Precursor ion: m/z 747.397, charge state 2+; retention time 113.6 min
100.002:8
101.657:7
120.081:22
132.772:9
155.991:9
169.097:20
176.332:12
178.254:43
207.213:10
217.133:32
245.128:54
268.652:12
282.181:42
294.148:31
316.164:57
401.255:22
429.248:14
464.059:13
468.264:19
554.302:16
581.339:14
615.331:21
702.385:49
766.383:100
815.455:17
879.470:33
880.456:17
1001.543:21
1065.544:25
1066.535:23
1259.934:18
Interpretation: FPALWIPDLFM[Oxidation]K
Certainty: very strong, 99%
Modifications: oxidation on M11
Chemical formula: C75H108N14O16S
Monoisotopic mass: 1492.7788 Da
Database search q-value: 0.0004
Precursor neutral mass: 1492.779 Da
Termini: one end was not made by the enzyme
Residues whose order the peaks leave open: F1-P2, P7-D8, L9-F10, M11-K12
Peak identities: y_6 = 766.38, b_3 = 316.16, b_2 = 245.13, y_6-CH4SO = 702.39, internal PAL = 282.18, y_7 = 879.47, a_2 = 217.13, y_2 = 294.15, y_8 = 1065.54, imm(F) = 120.08, a_4 = 401.26, b_5 = 615.33, y_8-CH4SO = 1001.54, internal PA = 169.10, internal PALW = 468.26, y_4 = 554.30, b_4 = 429.25

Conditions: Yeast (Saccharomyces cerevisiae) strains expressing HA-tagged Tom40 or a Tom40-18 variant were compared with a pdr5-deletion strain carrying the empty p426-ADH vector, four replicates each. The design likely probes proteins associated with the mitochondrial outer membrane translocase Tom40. The sample: organism: Saccharomyces cerevisiae. The sample was digested using trypsin. Dissociation method: HCD.